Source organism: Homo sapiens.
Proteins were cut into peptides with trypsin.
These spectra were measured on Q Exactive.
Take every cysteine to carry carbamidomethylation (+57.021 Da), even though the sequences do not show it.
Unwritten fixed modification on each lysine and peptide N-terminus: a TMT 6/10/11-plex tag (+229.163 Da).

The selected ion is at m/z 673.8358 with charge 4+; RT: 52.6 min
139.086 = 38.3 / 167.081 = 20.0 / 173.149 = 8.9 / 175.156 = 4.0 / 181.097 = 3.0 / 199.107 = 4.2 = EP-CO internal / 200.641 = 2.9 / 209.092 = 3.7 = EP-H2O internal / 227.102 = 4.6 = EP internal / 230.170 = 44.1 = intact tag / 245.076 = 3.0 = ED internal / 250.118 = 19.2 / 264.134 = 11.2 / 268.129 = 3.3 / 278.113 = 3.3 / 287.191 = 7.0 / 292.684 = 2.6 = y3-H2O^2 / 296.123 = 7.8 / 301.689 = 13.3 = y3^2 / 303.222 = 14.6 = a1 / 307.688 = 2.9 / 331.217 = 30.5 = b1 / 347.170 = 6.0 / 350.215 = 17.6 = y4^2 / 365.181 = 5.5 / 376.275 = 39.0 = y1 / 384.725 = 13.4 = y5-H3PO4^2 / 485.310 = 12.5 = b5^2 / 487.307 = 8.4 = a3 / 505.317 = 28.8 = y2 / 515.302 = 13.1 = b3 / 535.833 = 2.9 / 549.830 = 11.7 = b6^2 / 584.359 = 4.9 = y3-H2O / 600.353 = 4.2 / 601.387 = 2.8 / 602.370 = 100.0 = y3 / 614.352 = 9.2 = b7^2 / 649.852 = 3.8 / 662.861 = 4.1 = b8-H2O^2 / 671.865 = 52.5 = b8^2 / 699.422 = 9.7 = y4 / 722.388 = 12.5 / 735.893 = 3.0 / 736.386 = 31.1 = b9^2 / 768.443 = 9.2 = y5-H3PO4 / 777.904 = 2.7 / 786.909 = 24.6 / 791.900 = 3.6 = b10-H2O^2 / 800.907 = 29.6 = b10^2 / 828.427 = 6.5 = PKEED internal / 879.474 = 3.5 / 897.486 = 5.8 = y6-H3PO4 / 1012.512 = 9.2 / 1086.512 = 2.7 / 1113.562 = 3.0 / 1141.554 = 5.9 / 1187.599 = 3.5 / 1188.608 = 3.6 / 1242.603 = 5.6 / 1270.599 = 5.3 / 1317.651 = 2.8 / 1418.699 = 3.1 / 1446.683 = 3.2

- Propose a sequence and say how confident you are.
  TPSPKEEDEEPES(+79.97)PPEK
Estimated probability: 99%

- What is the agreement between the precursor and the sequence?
  Since the calculated m/z is 673.8357, the error works out to +0.2 ppm.

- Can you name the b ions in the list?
  b1, b3, b5, b6, b7, b8, b9 and b10.